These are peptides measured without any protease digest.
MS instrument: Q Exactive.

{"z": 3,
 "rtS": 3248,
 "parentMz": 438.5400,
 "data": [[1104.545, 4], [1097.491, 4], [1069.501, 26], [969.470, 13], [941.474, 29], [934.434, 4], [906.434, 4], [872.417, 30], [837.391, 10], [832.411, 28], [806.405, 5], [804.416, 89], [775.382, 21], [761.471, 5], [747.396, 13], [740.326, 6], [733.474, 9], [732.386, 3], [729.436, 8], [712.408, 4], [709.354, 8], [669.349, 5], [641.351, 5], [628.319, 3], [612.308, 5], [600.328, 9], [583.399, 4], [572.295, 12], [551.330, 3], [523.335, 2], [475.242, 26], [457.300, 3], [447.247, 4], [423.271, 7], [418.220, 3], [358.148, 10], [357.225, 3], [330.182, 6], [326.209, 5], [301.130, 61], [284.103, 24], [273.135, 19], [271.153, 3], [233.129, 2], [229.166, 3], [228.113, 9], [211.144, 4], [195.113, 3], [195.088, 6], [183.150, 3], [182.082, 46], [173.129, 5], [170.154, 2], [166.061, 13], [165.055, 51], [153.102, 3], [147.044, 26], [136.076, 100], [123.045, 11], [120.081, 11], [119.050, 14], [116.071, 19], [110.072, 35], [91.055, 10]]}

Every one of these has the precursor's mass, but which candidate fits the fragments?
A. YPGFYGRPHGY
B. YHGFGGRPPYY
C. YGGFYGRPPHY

B - YHGFGGRPPYY. For the b and y ions, the match counts are 1 for A, 5 for B and 2 for C.

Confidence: 0.98
Identified fragments: 110.072 -> imm(H) | 120.081 -> imm(F) | 136.076 -> imm(Y) | 182.082 -> y1 | 271.153 -> int(GGR) | 273.135 -> a2 | 301.130 -> b2 | 358.148 -> b3 | 418.220 -> int(FGGR) | 872.417 -> b8 | 941.474 -> a9 | 969.470 -> b9